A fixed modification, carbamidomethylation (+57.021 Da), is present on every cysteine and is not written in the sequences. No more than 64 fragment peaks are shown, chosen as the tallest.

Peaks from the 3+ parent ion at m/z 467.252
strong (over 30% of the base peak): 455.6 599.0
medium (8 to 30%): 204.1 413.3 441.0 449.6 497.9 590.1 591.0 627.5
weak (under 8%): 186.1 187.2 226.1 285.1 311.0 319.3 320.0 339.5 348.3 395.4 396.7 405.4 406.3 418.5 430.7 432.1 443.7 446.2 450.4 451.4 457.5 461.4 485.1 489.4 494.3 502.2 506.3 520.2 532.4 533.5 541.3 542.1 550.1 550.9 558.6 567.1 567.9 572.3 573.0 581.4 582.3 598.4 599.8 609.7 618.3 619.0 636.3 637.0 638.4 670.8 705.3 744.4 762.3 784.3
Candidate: RKKPGAGNANSN(+0.98)GK
Estimated probability: 99%
Molecular formula: C56H98N22O20
Calculated monoisotopic mass: 1398.7328 Da
Backbone bonds with an ion: 9 of 13
Protein: Metabotropic glutamate receptor 1 (Grm1, P97772)
Neutral mass: 1398.734 Da
Stretches of unproven order: R1-K3, P4-A6
Ions assigned:
y2: 204.1
y3: 319.3
y5: 520.2
y8: 762.3
y11(2+): 494.3
b3: 413.3
b7(2+): 348.3
b8(2+): 405.4
b9(2+): 441.0
b10(2+): 497.9
b11(2+): 541.3
b12(2+): 599.0
b13(2+): 627.5
y2-H2O: 186.1

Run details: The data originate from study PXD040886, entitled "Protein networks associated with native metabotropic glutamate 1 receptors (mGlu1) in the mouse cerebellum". Sample: Mus musculus. Cerebellar P2 fractions solubilized in deoxycholate/NP-40/SDS, immunoprecipitated with anti-mGlu1α antibodies on Protein-A Dynabeads, short SDS-PAGE, in-gel trypsin digestion; nano-LC C18, LTQ Orbitrap XL, data-dependent top-10 CID, Sequest search. Peptides were generated by digestion with trypsin. Fragmented using CID. Fragments were measured at unit resolution, so match them within 0.5 m/z.